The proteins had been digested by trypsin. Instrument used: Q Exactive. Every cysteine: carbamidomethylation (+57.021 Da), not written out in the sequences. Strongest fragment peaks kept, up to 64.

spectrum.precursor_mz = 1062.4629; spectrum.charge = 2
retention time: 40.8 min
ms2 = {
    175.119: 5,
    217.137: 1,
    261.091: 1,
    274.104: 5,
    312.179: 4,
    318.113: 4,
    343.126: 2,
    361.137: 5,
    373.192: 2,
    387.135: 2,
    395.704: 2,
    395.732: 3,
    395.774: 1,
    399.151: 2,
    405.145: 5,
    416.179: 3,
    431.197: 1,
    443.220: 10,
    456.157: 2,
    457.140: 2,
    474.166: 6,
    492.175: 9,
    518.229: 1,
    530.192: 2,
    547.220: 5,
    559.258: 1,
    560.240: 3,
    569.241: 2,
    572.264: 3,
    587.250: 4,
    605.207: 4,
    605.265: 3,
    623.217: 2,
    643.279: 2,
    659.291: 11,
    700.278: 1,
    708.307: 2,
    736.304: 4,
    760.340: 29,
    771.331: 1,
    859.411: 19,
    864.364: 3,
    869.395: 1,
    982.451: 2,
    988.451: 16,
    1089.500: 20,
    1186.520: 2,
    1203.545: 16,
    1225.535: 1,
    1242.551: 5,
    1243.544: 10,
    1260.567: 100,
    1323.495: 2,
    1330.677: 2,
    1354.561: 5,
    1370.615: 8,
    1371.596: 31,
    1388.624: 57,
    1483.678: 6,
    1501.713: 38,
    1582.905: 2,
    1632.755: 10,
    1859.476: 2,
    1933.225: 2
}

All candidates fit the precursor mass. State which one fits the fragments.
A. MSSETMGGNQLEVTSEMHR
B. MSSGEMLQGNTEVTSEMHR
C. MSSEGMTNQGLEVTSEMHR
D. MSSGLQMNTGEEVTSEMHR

Answer: B
Matched ions (b and y): 8 for A, 18 for B, 12 for C and 9 for D.

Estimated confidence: firm
Peak assignments: 1260.57 -> y11, 1388.62 -> y12, 1501.71 -> y13, 1371.60 -> y12-17, 760.34 -> y6, 1089.50 -> y9, 859.41 -> y7, 1203.55 -> y10, 988.45 -> y8, 659.29 -> y5, 1632.76 -> y14, 1243.54 -> y11-17, 443.22 -> y3, 492.18 -> b5, 1370.62 -> y12-18, 474.17 -> b5-18, 175.12 -> y1, 1242.55 -> y11-18, 361.14 -> internal-SSGE, 274.10 -> internal-SGE, 405.15 -> internal-SGEM, 312.18 -> y2, 318.11 -> internal-GEM, 605.21 -> b6-18, 736.30 -> b7, 572.26 -> y4, 864.36 -> b8, 373.19 -> internal-MLQ, 1186.52 -> y10-17, 623.22 -> b6, 708.31 -> a7, 261.09 -> internal-EM, 431.20 -> internal-GEML